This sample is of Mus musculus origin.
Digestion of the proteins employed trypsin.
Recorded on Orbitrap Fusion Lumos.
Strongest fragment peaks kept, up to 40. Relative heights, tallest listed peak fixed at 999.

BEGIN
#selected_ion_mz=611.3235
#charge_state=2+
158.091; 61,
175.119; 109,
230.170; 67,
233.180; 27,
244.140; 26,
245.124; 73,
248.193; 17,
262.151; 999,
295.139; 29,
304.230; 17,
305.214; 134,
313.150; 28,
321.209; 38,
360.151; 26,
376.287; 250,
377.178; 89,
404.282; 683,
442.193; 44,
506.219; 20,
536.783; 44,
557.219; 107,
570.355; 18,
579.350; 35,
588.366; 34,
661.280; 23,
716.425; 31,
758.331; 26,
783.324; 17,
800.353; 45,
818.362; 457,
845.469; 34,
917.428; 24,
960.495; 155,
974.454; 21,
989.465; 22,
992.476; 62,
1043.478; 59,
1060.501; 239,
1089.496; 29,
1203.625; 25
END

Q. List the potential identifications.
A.
1) (tmtpro)-VPSQEDSR: 99%

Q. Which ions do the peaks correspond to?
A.
158.091	y1-17
175.119	y1
244.140	y2-18
245.124	y2-17
262.151	y2
295.139	int PSQ-18
305.214	whole tag
313.150	int PSQ
360.151	y3-17
376.287	a1
377.178	y3
404.282	b1
442.193	int PSQE
506.219	y4
557.219	int PSQED
570.355	b3-18
588.366	b3
716.425	b4
800.353	y7-18
818.362	y7
845.469	b5
960.495	b6

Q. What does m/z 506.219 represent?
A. Peak at m/z 506.219, assigned y4: the last 4 residues (EDSR), charge 1+.

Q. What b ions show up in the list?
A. b1, b3, b4, b5 and b6.

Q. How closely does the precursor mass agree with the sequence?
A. Theoretical m/z 611.3234; mass error +0.2 ppm.

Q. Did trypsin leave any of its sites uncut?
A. None were missed.